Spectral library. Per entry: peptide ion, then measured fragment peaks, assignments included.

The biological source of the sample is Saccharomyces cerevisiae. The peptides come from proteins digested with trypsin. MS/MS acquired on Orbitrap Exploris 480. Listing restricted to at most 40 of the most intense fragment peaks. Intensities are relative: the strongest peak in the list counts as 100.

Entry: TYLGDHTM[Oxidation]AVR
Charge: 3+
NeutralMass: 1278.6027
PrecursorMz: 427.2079
m_z: [101.071,110.071,120.081,122.060,129.102,130.086,136.076,136.112,147.113,157.134,162.092,173.129,175.119,193.098,201.124,237.123,239.154,249.160,256.157,265.119,306.115,312.191,333.687,365.686,409.162,410.707,419.708,423.199,451.712,467.252,476.254,492.262,499.252,508.255,529.310,548.259,593.318,625.338,666.369,838.419]
ab: [6,12,4,14,10,5,29,6,7,5,7,4,9,4,4,60,43,5,100,7,22,4,6,8,5,7,12,5,11,6,18,4,5,16,11,4,6,5,4,8]
label: [null,"imm. H",null,null,null,null,"imm. Y",null,null,null,null,null,"y(1)",null,null,"a(2)",null,null,null,"b(2)",null,null,"y(6)-64(2+)","y(6)(2+)",null,null,null,"y(7)(2+)","y(8)(2+)",null,"y(9)-64(2+)","y(4)","y(9)-18(2+)","y(9)(2+)","y(5)-64",null,null,null,"y(6)-64","y(8)-64"]
Conf.: firm

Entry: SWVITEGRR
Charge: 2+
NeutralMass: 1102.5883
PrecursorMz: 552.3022
m_z: [112.087,115.050,130.065,132.081,136.076,175.119,187.087,246.124,251.103,256.130,274.119,279.098,366.212,373.187,388.243,415.746,485.283,500.263,508.784,517.281,530.289,543.296,557.307,575.316,601.305,618.331,632.351,656.372,671.381,674.382,696.350,713.405,714.390,731.414,761.394,813.457,825.390,830.483,929.486,947.494]
ab: [9,11,7,13,13,43,13,55,44,7,100,6,10,29,10,23,6,7,13,6,8,14,6,6,28,25,16,7,5,7,13,7,37,33,20,32,10,22,11,17]
label: ["imm. R-17",null,null,null,null,"y(1)",null,"a(2)",null,null,"b(2)",null,"y(6)(2+)","b(3)","y(3)","y(7)(2+)",null,"y(4)-17","y(8)(2+)","y(4)",null,"parent-18(2+)",null,null,"y(5)-17","y(5)",null,null,null,null,null,"y(6)-18","y(6)-17","y(6)",null,"y(7)-17",null,"y(7)","b(8)",null]
Conf.: firm

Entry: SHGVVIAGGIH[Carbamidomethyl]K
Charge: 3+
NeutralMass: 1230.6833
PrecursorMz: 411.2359
m_z: [110.072,120.081,129.103,130.086,136.076,147.113,157.098,159.092,167.093,173.128,175.118,225.099,280.130,282.119,284.665,287.617,290.147,298.140,323.183,327.079,341.191,353.196,360.859,367.688,369.124,381.187,393.219,405.172,422.215,452.264,462.247,480.257,493.255,511.285,568.320,591.250,593.343,621.344,637.309,639.356]
ab: [22,11,26,7,12,15,12,19,28,9,11,22,47,17,22,11,8,7,11,12,39,14,10,14,15,52,22,18,13,12,12,100,15,11,63,15,21,9,18,72]
label: ["imm. H",null,"y(1)-18","y(1)-17",null,"y(1)","internal GV",null,null,null,null,"b(2)",null,"b(3)","y(5)(2+)",null,null,null,"y(2)-18",null,"y(2)","a(4)",null,null,null,"b(4)",null,null,"internal GGIH[Carbamidomethyl]","a(5)","b(5)-18","b(5)",null,null,"y(5)",null,"b(6)",null,null,"y(6)"]
Conf.: good